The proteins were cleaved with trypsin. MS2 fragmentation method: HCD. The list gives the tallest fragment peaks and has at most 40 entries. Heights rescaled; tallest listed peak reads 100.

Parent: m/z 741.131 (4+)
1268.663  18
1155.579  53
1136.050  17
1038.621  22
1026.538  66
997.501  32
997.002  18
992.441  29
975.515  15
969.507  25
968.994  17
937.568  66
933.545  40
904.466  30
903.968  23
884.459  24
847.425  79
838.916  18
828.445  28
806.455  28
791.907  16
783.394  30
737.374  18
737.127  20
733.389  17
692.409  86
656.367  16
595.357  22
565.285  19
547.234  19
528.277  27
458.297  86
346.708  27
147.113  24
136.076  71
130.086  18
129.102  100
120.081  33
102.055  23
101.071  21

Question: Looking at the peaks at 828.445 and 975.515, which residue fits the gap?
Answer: The gap amounts to 147.070; the matching residue is phenylalanine (F) at residue mass 147.068.

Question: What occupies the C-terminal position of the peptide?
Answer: Lysine (K)

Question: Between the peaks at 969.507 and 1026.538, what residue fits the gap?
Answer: Gap of 57.031 observed, consistent with residue mass 57.021 for glycine (G).

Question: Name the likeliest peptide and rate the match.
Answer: KVEKIDDFKAEDFQIEGYNPHPTIK
Estimated probability: 0.99

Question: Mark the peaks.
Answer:
y1	147.113
y4	458.297
y5	595.357
y6	692.409
y6(2+)	346.708
y7	806.455
y8	969.507
y9	1026.538
y10	1155.579
y11	1268.663
b7	828.445
b8	975.515
b13(2+)	783.394
b14(2+)	847.425
b14(3+)	565.285
b15(2+)	903.968
b17(2+)	997.002
y1-18	129.102
y1-17	130.086
b14-17(2+)	838.916
immonium Q	101.071
immonium E	102.055
immonium F	120.081
immonium Y	136.076
b15(2+) 13C	904.466
b17(2+) 13C	997.501

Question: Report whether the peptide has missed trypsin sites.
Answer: 3, on the C-terminal side of K1, K4 and K9.

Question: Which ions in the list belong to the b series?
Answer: b7, b8, b13, b14, b15 and b17.

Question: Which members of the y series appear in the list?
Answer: y1, y4, y5, y6, y7, y8, y9, y10 and y11.

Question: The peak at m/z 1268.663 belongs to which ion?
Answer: Identity of m/z 1268.663: y11 - the last 11 residues (IEGYNPHPTIK), charge 1+.